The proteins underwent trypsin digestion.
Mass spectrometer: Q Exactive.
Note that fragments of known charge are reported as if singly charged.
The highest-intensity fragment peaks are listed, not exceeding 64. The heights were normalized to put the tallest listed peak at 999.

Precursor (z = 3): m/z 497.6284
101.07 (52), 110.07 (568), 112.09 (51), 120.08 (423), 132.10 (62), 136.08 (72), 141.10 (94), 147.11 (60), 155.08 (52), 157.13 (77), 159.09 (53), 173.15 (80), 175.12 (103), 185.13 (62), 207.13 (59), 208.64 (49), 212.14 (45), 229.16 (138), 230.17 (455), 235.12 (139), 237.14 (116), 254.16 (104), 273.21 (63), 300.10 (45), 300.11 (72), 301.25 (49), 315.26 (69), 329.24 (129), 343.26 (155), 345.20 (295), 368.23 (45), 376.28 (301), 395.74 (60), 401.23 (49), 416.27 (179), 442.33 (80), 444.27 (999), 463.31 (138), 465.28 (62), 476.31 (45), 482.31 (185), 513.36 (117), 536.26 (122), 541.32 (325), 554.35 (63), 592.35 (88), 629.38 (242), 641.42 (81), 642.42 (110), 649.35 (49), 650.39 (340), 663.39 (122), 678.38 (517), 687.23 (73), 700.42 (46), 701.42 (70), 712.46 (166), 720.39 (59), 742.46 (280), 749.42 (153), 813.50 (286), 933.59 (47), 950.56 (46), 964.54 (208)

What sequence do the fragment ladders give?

The precursor at m/z 497.6284 with charge 3+ has a neutral mass of 1489.863 Da.

y series read C-terminus first; origin at water plus a proton (19.018):
y1 132.10: +113.08 = L/I
y2 229.16: +97.06 = P
y4 482.31: +253.15 = perhaps P + R (order unknown)
y5 629.38: +147.07 = F
y6 742.46: +113.08 = L/I
y7 813.50: +71.04 = A
y8 950.56: +137.06 = H
Step from the final y ion to the whole peptide (MH+): 540.31 = a stretch that the mass alone does not identify

b series, read from the N-terminus, starting from a proton (1.007):
b1 345.20: +344.19 = D with the terminal +229.16
b2 444.27: +99.07 = V
b3 541.32: +97.05 = P
b4 678.38: +137.06 = H
b5 749.42: +71.04 = A

Sequence with mass gaps: [TMT6plex]-DVPHALF<253.15>PL. L stands for leucine or isoleucine, which have the same mass.

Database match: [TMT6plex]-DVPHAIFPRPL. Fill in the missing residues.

253.15 = PR (calculated 253.154)
Calculated mass 1489.861 Da; observed 1489.863 Da.

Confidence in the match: 0.99
Peak assignments: 132.10: y1+, 229.16: y2+, 482.31: y4+, 629.38: y5+, 742.46: y6+, 813.50: y7+, 950.56: y8+, 345.20: b1+, 444.27: b2+, 541.32: b3+, 678.38: b4+, 749.42: b5+, 368.23: y3-NH3+, 465.28: y4-NH3+, 416.27: a2+, 650.39: a4+, 157.13: AI-CO internal, 185.13: AI internal, 207.13: PH-CO internal, 235.12: PH internal, 254.16: PR internal, 401.23: FPR internal, 110.07: imm. H, 112.09: imm. R-NH3, 120.08: imm. F, 230.17: intact tag